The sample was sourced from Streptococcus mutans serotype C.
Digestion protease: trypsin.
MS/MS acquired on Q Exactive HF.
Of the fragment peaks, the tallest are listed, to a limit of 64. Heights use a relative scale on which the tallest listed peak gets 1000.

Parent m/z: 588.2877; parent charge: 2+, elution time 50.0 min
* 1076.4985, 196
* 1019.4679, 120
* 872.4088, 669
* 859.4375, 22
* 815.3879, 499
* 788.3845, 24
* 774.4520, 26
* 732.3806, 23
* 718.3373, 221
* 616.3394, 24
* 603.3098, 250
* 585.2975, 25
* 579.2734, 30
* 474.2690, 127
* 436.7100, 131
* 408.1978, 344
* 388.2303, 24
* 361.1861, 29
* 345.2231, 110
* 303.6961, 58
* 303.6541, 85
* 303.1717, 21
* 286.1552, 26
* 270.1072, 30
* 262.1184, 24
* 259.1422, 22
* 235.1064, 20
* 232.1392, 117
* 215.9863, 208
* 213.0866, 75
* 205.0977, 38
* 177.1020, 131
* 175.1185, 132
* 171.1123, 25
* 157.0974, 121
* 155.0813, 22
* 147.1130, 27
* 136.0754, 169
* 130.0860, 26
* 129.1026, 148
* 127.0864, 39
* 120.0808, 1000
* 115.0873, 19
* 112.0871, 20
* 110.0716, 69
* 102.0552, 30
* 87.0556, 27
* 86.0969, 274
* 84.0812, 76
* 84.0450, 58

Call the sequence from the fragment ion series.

Precursor record: m/z 588.2877 | charge 2+ | neutral mass 1174.561 Da.

y series, C-terminal end first, starting from the mass of water plus a proton (19.018):
y1 175.1185: +156.1007 = R
y2 232.1392: +57.0207 = G
y3 345.2231: +113.0839 = L/I
y4 474.2690: +129.0459 = E
y5 603.3098: +129.0408 = E
y6 718.3373: +115.0275 = D
y7 815.3879: +97.0506 = P
y8 872.4088: +57.0209 = G
y9 1019.4679: +147.0591 = F
y10 1076.4985: +57.0306 = G
Subtract the last y ion from the whole peptide (MH+): 99.07 = V

Take a proton (1.007) as the start and read the b series from the N-terminus:
b? 157.0974: +156.0901 = a gap (could be R, or G + V, in either order)
b? 361.1861: +204.0887 = a gap (could be F + G, in either order)

Peptide match VGFGPDEEIGR; calc. mass 1174.562 Da. The ladders do not distinguish L from I.

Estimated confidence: 99%
Assigned peaks:
mz,ion
120.0808,imm(F)
872.4088,y(8)+
815.3879,y(7)+
408.1978,y(7)++
86.0969,imm(L/I)
603.3098,y(5)+
718.3373,y(6)+
1076.4985,y(10)+
129.1026,a(2)+
175.1185,y(1)+
436.7100,y(8)++
177.1020,GF-CO internal
474.2690,y(4)+
157.0974,b(2)+
1019.4679,y(9)+
232.1392,y(2)+
345.2231,y(3)+
213.0866,PD internal
84.0450,imm(E-H2O)
127.0864,GP-CO internal
205.0977,GF internal
579.2734,p-H2O++
102.0552,imm(E)
270.1072,GPD internal
361.1861,b(4)+
286.1552,b(3)-H2O+
585.2975,y(5)-H2O+
171.1123,IG internal
262.1184,GFG internal
155.0813,GP internal
112.0871,imm(R-NH3)